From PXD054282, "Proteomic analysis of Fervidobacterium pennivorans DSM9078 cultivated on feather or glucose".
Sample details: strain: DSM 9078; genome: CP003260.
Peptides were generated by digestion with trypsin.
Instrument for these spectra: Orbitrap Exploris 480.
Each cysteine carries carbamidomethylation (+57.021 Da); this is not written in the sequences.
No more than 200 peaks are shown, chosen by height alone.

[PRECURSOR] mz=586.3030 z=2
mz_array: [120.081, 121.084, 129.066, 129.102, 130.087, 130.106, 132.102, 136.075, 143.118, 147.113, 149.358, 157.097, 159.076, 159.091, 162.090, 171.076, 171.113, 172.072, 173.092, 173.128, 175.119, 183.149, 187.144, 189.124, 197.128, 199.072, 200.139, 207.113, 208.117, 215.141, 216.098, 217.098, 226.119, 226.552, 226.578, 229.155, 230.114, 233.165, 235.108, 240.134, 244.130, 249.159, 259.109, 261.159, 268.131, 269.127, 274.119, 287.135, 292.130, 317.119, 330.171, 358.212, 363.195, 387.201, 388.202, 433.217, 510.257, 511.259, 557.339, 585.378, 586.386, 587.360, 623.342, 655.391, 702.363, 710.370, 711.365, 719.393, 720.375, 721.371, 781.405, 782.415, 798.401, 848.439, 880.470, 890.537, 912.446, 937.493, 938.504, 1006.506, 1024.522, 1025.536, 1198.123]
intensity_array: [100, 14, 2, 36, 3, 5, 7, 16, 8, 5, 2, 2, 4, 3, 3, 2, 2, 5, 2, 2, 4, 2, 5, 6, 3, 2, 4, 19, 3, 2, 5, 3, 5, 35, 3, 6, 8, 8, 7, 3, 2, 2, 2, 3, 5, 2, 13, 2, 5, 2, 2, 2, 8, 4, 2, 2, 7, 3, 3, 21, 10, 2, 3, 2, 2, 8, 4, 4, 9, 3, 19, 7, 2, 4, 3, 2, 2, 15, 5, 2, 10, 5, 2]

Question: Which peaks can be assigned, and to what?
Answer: 147.113 is y1 +K | 510.257 is y4 +FTD | 623.342 is y5 +L | 710.370 is y6 +S | 781.405 is y7 +A | 880.470 is y8 +V | 937.493 is y9 +G | 1024.522 is y10 +S | 235.108 is b2 +FS | 292.130 is b3 +G | 129.102 is y1-H2O | 130.087 is y1-NH3 | 244.130 is y2-H2O | 1006.506 is y10-H2O | 217.098 is b2-H2O | 274.119 is b3-H2O | 207.113 is a2 | 143.118 is int. VA-CO | 157.097 is int. GV | 159.076 is int. AS | 171.113 is int. VA | 233.165 is int. LF-CO | 261.159 is int. LF | 120.081 is imm F | 121.084 is imm F iso1 | 130.106 is y1-H2O iso1 | 208.117 is a2 iso1 | 511.259 is y4 iso1 | 782.415 is y7 iso1 | 938.504 is y9 iso1

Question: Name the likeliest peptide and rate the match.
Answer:
1. FSGVASLFTDK (99%)

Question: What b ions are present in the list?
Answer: b2 and b3.